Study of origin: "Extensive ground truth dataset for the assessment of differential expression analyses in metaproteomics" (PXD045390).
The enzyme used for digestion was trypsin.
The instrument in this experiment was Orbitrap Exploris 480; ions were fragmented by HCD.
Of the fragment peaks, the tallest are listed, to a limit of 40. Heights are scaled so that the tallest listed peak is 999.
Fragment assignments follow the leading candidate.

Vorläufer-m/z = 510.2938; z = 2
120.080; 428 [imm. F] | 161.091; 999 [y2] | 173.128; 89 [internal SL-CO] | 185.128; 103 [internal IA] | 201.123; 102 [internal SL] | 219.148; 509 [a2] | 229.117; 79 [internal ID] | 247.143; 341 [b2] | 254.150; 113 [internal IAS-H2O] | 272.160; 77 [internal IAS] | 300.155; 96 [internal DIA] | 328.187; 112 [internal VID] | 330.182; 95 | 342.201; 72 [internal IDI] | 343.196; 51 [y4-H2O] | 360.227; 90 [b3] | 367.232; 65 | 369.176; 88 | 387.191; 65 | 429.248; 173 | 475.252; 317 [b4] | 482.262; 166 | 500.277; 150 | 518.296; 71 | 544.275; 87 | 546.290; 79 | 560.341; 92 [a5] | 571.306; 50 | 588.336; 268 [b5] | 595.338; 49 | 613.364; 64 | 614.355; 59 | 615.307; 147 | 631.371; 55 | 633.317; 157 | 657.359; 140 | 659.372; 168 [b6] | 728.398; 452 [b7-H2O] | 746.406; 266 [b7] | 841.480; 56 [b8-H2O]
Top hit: FVIDIASLAA
Reliability: uncertain
Next best: FVIDLASLAA (uncertain)
The I/L forms fit the peaks equally well.